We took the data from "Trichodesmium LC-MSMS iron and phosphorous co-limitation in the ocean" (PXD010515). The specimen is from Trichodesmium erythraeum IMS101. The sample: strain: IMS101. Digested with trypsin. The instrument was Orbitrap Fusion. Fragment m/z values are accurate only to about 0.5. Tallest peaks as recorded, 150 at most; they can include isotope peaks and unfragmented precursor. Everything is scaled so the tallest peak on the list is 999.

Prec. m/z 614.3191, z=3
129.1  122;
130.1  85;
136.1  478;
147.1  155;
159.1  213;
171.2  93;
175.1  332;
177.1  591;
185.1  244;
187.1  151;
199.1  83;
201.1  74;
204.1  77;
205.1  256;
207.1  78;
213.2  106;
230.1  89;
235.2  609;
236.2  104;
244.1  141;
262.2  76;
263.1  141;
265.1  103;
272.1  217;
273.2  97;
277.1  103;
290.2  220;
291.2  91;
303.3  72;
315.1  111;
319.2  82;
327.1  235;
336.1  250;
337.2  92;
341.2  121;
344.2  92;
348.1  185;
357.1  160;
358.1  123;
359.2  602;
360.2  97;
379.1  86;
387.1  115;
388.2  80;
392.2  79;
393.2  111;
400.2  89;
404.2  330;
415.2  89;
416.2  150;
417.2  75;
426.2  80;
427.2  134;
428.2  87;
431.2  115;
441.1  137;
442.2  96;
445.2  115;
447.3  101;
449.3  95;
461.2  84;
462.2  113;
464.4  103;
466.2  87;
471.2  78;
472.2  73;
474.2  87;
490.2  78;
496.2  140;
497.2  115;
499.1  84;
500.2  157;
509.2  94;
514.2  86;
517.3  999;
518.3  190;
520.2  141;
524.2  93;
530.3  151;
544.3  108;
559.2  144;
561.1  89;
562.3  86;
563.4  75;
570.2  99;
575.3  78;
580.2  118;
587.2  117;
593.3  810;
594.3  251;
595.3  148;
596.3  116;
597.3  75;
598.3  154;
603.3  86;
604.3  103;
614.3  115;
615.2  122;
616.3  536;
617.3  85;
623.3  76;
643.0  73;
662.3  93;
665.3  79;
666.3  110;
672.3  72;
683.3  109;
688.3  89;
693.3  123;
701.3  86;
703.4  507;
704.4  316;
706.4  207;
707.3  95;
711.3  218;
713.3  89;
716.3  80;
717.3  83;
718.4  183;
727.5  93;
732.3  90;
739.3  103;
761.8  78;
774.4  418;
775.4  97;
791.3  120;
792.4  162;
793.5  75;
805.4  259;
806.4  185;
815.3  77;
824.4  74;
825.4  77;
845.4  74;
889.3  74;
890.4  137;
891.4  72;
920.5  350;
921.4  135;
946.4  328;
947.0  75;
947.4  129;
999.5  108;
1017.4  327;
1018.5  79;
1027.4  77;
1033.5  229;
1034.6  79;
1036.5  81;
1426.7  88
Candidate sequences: {"YVTYALLAGDASVLNDR": 0.99}
Modified residues: none; Formula: C82H129N21O27; Precursor error: -0.7 ppm; Intensity explained: 31%; Backbone bonds with an ion: 14 of 16; Neutral mass: 1839.935 Da; Residues the ladder does not order: Y1-V2, Y4-A5
Matched peaks:
immonium Y: 136.1
y1: 175.1
a2: 235.2
b2: 263.1
y2-H2O: 272.1
y2: 290.2
y3-NH3: 387.1
y3: 404.2
y8++: 445.2
y4-NH3 or y10-H2O++: 500.2
y10++ or b4-H2O: 509.2
y4: 517.3
y4 13C: 518.3
b5-H2O: 580.2
b5: 598.3
y5: 616.3
y5 13C: 617.3
b6-H2O: 693.3
y6: 703.4
b6: 711.3
y14++: 739.3
y7: 774.4
y7 13C: 775.4
b7: 824.4
y8: 889.3
y9: 946.4
y10: 1017.4
y10 13C: 1018.5